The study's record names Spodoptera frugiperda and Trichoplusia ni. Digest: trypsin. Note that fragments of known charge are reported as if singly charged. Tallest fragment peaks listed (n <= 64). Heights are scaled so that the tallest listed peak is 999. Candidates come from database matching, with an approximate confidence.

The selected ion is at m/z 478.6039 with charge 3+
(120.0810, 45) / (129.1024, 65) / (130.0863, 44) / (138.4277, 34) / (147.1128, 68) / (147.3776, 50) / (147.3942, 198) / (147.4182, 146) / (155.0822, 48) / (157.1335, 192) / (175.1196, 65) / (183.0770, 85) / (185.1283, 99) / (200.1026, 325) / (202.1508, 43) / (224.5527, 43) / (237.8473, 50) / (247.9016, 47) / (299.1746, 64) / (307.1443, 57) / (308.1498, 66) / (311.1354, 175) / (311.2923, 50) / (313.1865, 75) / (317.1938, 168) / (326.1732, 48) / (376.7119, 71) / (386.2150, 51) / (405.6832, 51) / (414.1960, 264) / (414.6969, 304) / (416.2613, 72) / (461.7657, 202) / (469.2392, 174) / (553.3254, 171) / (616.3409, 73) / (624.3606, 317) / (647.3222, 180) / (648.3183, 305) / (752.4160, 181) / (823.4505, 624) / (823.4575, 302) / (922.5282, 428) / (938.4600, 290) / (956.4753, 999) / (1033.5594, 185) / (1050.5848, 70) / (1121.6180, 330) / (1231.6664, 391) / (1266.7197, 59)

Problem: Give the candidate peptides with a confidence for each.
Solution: LAQAQVAQAHVAAR
Match confidence: high

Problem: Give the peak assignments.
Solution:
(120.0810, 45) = ? / (129.1024, 65) = ? / (130.0863, 44) = ? / (138.4277, 34) = ? / (147.1128, 68) = ? / (147.3776, 50) = ? / (147.3942, 198) = ? / (147.4182, 146) = ? / (155.0822, 48) = ? / (157.1335, 192) = a2 / (175.1196, 65) = y1 / (183.0770, 85) = ? / (185.1283, 99) = b2 / (200.1026, 325) = ? / (202.1508, 43) = ? / (224.5527, 43) = ? / (237.8473, 50) = ? / (247.9016, 47) = ? / (299.1746, 64) = ? / (307.1443, 57) = ? / (308.1498, 66) = ? / (311.1354, 175) = ? / (311.2923, 50) = ? / (313.1865, 75) = b3 / (317.1938, 168) = y3 / (326.1732, 48) = ? / (376.7119, 71) = y7++ / (386.2150, 51) = ? / (405.6832, 51) = ? / (414.1960, 264) = ? / (414.6969, 304) = ? / (416.2613, 72) = y4 / (461.7657, 202) = y9++ / (469.2392, 174) = ? / (553.3254, 171) = y5 / (616.3409, 73) = ? / (624.3606, 317) = y6 / (647.3222, 180) = ? / (648.3183, 305) = ? / (752.4160, 181) = y7 / (823.4505, 624) = y8 / (823.4575, 302) = ? / (922.5282, 428) = y9 / (938.4600, 290) = ? / (956.4753, 999) = ? / (1033.5594, 185) = y10-NH3 / (1050.5848, 70) = y10 / (1121.6180, 330) = y11 / (1231.6664, 391) = ? / (1266.7197, 59) = ?